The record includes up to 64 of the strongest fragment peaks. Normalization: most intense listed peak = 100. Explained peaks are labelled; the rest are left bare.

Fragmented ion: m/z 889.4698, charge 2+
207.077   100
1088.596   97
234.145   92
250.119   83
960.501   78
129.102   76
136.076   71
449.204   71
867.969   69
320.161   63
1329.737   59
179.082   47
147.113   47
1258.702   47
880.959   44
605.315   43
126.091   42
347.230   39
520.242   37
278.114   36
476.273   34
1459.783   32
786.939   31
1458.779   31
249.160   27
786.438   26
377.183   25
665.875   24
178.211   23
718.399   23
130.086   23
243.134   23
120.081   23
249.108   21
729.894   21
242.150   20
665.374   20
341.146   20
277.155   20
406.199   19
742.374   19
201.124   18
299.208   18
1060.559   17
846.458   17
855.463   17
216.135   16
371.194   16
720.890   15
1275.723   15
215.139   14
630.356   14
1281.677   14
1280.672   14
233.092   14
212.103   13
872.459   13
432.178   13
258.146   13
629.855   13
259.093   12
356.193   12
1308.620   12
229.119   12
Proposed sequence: unidentified
Measured neutral mass: 1776.925 Da

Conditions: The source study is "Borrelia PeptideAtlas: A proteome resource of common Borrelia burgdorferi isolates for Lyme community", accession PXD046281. The sample originates from Borreliella burgdorferi. Experimental condition: run type: fraction series; strain: B31-5A4; extract: total proteome, high pH reversed-phase fractionation; fraction: fraction 2.